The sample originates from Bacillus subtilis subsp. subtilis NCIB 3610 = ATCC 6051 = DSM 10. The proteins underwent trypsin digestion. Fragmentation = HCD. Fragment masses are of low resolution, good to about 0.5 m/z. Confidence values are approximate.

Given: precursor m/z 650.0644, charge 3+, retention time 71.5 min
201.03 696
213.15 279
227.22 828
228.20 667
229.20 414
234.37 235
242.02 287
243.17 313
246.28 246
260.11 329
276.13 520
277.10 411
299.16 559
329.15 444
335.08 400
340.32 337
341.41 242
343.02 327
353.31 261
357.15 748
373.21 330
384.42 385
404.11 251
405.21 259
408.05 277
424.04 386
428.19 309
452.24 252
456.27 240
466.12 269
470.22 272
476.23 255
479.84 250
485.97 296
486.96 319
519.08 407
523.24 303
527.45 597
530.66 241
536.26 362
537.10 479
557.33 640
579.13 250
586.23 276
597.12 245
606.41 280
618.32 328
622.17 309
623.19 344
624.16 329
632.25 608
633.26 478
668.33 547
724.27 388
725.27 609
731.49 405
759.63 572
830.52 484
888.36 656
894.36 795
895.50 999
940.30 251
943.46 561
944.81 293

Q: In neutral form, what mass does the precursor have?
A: 1947.171 Da [(m/z − 1.00728) × 3].

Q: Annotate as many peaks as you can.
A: 227.22 b2+; 242.02 y2-H2O+; 260.11 y2+; 340.32 b3+; 373.21 y3+; 428.19 b9++; 456.27 a5+; 466.12 b5-H2O+; 536.26 y4+; 623.19 y5+; 668.33 b7+; 724.27 y6+; 894.36 y8+

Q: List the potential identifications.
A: LLLSGLAVSTVGITSYLLK (confidence 99%)

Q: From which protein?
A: Uncharacterized protein YbyB (ybyB, O31441), residues 5 to 23.

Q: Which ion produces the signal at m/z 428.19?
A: The m/z 428.19 peak is b9++, meaning the first 9 residues (LLLSGLAVS), charge 2+.

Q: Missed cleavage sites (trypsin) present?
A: No, none.

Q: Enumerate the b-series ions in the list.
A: b2, b3, b7 and b9.